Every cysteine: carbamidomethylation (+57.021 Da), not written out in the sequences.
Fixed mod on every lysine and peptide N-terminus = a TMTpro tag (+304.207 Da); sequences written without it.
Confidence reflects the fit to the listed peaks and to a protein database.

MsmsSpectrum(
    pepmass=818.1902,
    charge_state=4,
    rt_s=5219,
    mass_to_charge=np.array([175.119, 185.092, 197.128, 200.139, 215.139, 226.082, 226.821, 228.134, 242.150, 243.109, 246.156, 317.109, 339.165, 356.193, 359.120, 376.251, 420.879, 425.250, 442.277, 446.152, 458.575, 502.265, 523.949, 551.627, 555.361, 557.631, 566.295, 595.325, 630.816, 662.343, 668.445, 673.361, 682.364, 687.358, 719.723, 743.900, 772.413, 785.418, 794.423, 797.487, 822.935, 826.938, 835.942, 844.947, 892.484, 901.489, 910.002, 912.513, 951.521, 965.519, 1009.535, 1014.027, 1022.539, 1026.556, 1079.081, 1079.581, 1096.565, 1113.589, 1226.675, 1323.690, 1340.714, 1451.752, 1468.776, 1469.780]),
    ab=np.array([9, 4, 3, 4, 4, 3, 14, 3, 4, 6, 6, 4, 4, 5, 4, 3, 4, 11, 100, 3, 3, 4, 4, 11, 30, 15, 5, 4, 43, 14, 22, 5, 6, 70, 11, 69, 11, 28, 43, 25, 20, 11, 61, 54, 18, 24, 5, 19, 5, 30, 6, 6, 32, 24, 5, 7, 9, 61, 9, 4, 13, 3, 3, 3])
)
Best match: AGNDANRQELLTTLQNLSNDELLPVAR - firm
Monoisotopic mass: 3268.7336 Da
Explained intensity: 87%
Cleavages seen: 21 of 26
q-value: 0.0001
Observed mass: 3268.732 Da
Order not fixed by the main ion series: G2-D4, A5-R7, P24-V25
Assignments:
y1	175.119
int(PV)	197.128
int(NL-CO)	200.139
int(LT)	215.139
int(NL)	228.134
int(LQ)	242.150
int(QN)	243.109
y2	246.156
int(SND)	317.109
int(LQN)	356.193
int(NDE)	359.120
b1	376.251
y4-NH3	425.250
y4	442.277
int(SNDE)	446.152
b7²⁺	502.265
y5	555.361
b8²⁺	566.295
b9²⁺	630.816
b4	662.343
y6	668.445
b10²⁺	687.358
b11²⁺	743.900
b12-H2O²⁺	785.418
b12²⁺	794.423
y7	797.487
b13-H2O²⁺	835.942
b13²⁺	844.947
y16²⁺	892.484
b14²⁺	901.489
y8	912.513
b15²⁺	965.519
y9-NH3	1009.535
b16-NH3²⁺	1014.027
b16²⁺	1022.539
y9	1026.556
b17²⁺	1079.081
b17²⁺+i	1079.581
y10-NH3	1096.565
y10	1113.589
y11	1226.675
y12-NH3	1323.690
y12	1340.714
y13-NH3	1451.752
y13	1468.776
y13+i	1469.780

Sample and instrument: The proteins were cleaved with trypsin. Acquired on Orbitrap Fusion Lumos.